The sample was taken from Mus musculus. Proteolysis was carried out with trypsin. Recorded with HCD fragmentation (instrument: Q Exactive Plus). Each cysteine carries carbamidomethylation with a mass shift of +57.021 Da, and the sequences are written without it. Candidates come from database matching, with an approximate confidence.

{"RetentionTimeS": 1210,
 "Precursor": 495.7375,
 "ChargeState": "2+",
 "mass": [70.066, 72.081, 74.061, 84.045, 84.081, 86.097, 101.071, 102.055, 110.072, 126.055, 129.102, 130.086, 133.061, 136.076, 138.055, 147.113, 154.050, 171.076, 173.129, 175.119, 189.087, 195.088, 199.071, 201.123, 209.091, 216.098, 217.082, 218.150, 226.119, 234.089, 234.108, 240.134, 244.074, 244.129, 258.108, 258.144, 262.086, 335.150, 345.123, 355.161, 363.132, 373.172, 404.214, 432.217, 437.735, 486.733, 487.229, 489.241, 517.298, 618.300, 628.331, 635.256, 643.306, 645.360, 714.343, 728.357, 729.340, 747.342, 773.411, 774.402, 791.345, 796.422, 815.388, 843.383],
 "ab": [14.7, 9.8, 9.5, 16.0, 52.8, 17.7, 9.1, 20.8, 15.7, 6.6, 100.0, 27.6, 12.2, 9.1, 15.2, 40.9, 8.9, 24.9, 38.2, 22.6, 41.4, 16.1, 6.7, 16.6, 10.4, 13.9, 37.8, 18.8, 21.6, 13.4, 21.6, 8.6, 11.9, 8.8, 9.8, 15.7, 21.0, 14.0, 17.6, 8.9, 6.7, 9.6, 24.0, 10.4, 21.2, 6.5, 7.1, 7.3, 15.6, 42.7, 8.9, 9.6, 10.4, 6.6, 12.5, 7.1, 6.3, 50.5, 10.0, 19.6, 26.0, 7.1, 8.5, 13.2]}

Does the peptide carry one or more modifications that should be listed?
No modifications to list.

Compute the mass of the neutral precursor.
989.460 Da, where the mass equals 2 times (m/z − 1.00728).

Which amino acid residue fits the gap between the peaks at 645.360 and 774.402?
Observed 129.042, residue mass 129.043, matched to glutamate (E).

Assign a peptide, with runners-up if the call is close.
* SEEQIGEAK	90%

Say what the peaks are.
* 84.045 = immonium E-18
* 84.081 = immonium K-17
* 86.097 = immonium L/I
* 101.071 = immonium Q
* 102.055 = immonium E
* 129.102 = y1-18
* 130.086 = y1-17
* 147.113 = y1
* 189.087 = a2
* 199.071 = b2-18
* 201.123 = y2-17
* 217.082 = b2
* 218.150 = y2
* 258.108 = int GEA
* 404.214 = y4
* 486.733 = precursor-18^2
* 487.229 = precursor-17^2
* 517.298 = y5
* 628.331 = y6-17
* 645.360 = y6
* 774.402 = y7

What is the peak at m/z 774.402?
m/z 774.402 is y7: the last 7 residues (EQIGEAK), charge 1+.